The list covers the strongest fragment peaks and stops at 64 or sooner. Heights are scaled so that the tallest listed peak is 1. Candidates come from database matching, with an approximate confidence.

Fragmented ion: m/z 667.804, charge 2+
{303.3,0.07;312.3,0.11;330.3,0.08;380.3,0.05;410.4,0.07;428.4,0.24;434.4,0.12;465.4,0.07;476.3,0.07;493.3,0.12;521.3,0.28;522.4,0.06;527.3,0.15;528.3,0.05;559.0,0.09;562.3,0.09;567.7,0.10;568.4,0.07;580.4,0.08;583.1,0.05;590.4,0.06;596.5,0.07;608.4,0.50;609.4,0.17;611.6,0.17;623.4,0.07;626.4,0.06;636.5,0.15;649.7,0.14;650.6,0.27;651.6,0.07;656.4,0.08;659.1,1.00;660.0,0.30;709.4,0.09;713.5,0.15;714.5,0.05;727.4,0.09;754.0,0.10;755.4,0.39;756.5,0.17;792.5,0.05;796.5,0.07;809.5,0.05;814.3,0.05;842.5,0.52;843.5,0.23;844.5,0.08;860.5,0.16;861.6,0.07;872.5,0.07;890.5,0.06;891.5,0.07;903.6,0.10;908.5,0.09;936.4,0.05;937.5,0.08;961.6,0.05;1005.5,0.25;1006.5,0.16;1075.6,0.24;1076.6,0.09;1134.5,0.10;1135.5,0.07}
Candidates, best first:
1) LSEYSFSSMQR - 99%
Theoretical neutral mass: 1333.5973 Da | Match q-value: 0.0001 | Precursor neutral mass: 1333.593 Da | Order not fixed by the main ion series: L1-S2, Q10-R11
Peak labels: p-H2O^2 (659.1), y7 (842.5), y5 (608.4), y6 (755.4), y4 (521.3), y8 (1005.5), y7+i (843.5), y6+i (756.5), y5+i (609.4), y8+i (1006.5), b4 (493.3), y3 (434.4), b3-H2O (312.3), y9 (1134.5), b6-H2O (709.4), b6 (727.4), b5-H2O (562.3), b3 (330.3), b5 (580.4), y9+i (1135.5), b7-H2O (796.5), y2 (303.3), a4 (465.4), b4-NH3 (476.3), y4+i (522.4), y5-H2O (590.4), b7 (814.3)

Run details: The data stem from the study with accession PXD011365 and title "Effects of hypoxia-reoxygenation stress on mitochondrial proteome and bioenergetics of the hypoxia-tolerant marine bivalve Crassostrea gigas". Biological source: Magallana gigas. Enzyme used for proteolysis: trypsin. Fragmentation = CID. Low-resolution MS/MS; allow 0.5 m/z on fragment masses.